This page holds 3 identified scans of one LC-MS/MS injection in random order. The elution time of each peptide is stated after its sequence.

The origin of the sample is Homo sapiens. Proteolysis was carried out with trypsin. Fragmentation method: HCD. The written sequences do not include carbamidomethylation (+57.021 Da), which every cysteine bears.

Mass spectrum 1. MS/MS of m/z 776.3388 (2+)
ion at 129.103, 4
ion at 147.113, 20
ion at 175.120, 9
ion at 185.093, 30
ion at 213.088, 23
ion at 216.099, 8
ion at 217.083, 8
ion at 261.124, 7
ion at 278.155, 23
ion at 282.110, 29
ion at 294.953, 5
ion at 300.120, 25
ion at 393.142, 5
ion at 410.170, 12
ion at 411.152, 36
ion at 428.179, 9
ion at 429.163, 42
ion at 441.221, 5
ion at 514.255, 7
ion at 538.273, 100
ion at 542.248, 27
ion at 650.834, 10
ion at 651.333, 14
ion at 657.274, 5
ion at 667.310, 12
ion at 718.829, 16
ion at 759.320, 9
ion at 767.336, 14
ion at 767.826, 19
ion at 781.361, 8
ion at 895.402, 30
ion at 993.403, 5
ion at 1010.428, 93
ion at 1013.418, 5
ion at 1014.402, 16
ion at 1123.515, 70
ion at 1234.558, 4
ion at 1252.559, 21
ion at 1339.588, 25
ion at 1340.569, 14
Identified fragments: y1-H2O+ at 129.10; y1+ at 147.11; a2+ at 185.09; b2+ at 213.09; int SQ[+0.9840] at 217.08; int PY at 261.12; y2+ at 278.16; b3-H2O+ at 282.11; b3+ at 300.12; b4-H2O+ at 411.15; b4+ at 429.16; y3+ at 441.22; a5+ at 514.26; y4+ at 538.27; b5+ at 542.25; b6+ at 657.27; y5+ at 667.31; y12++ at 718.83; precursor-H2O++ at 767.34; precursor-NH3++ at 767.83; y6+ at 781.36; y7+ at 895.40; y8-NH3+ at 993.40; y8+ at 1010.43; b9+ at 1014.40; y9+ at 1123.52; y10+ at 1252.56; y11+ at 1339.59
Suggested sequence: DPSQ[+0.9840]IDNNEPYMK - 0.99
RT: 34.5 min

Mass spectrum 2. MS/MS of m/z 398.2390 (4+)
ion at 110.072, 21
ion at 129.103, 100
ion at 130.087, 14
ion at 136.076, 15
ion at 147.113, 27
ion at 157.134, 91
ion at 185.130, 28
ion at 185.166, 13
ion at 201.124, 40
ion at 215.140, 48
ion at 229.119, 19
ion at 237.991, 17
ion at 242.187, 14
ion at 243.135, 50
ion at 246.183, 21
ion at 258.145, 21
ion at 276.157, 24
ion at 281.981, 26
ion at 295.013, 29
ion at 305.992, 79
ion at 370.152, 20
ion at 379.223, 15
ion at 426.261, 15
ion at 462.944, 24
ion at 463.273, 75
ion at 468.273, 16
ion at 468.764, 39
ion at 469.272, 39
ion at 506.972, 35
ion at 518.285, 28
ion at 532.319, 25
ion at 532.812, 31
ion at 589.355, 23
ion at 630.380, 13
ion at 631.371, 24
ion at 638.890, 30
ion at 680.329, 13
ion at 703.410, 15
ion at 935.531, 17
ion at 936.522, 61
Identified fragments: Imm-H at 110.07; y1-H2O+ at 129.10; y1-NH3+ at 130.09; y1+ at 147.11; a2+ at 157.13; b2+ at 185.13; int EV-CO at 201.12; int LE-CO at 215.14; int EV at 229.12; int IK at 242.19; int LE at 243.14; y2-H2O+ at 258.15; y2+ at 276.16; y11+++ at 426.26; y8++ at 468.76; y12+++ at 469.27; y13+++ at 506.97; y4+ at 518.29; y9++ at 532.81; y10++ at 589.36; y11-NH3++ at 630.38; y5+ at 631.37; y11++ at 638.89; y12++ at 703.41; y8+ at 936.52
Suggested sequence: ALEVIKPAHILQ[+0.9840]EK - 0.99
RT: 42.0 min

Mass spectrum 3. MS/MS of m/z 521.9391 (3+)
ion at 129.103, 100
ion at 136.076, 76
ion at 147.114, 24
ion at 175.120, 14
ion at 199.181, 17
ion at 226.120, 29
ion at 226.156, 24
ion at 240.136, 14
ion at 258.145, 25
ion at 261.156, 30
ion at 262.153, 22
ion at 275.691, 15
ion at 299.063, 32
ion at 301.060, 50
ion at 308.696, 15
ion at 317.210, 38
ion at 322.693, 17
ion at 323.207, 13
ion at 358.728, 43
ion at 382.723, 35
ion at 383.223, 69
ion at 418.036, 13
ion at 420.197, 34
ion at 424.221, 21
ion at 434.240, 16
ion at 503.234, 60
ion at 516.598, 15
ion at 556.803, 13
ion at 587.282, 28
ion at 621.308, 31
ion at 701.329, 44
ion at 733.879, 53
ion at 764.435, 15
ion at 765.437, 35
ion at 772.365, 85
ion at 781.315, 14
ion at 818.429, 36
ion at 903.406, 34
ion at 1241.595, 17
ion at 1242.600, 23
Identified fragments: y1-H2O+ at 129.10; Imm-Y at 136.08; y1+ at 147.11; y2+ at 261.16; b6-NH3++ at 322.69; b3+ at 323.21; y3+ at 424.22; y4+ at 587.28; y10++ at 621.31; y5+ at 701.33; y12++ at 733.88; y6+ at 772.37; y7+ at 903.41; y10+ at 1241.60; y10+ isotope at 1242.60
Suggested sequence: PPKPQLMANYYNK - 0.99
RT: 32.9 min